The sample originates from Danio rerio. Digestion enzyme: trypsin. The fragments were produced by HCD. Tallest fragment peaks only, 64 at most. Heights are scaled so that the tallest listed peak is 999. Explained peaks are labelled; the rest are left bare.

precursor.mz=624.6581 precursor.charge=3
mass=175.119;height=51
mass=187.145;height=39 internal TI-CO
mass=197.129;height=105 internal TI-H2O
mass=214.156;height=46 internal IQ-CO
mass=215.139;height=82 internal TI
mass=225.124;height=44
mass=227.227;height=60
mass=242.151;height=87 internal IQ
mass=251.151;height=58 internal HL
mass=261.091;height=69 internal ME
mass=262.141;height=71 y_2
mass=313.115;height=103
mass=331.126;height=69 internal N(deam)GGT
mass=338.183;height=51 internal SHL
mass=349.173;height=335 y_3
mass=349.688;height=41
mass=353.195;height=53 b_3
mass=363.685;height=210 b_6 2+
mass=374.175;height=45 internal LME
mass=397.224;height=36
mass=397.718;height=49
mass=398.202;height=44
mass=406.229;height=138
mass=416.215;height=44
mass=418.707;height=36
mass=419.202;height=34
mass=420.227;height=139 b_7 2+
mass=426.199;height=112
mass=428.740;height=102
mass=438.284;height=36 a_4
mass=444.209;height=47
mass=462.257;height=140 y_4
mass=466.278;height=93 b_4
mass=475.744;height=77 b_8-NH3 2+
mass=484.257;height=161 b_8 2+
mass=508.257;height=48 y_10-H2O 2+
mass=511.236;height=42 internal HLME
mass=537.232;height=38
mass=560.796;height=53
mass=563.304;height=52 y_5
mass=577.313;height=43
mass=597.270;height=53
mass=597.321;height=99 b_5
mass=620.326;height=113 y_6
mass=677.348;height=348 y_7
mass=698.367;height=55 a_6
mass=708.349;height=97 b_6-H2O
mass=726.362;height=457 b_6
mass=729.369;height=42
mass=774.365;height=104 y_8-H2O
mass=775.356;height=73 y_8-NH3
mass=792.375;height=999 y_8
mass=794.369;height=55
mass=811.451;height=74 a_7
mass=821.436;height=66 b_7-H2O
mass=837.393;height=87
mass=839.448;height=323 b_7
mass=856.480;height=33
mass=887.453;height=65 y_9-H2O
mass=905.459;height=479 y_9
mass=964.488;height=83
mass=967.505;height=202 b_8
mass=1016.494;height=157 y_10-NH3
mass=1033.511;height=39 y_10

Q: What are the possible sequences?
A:
* KSHLMEIQLN(deam)GGTISDK [99%]

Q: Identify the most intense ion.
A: m/z 792.375 is identified as y_8, representing the last 8 residues (NGGTISDK), charge 1+.

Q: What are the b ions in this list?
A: b3, b4, b5, b6, b7 and b8.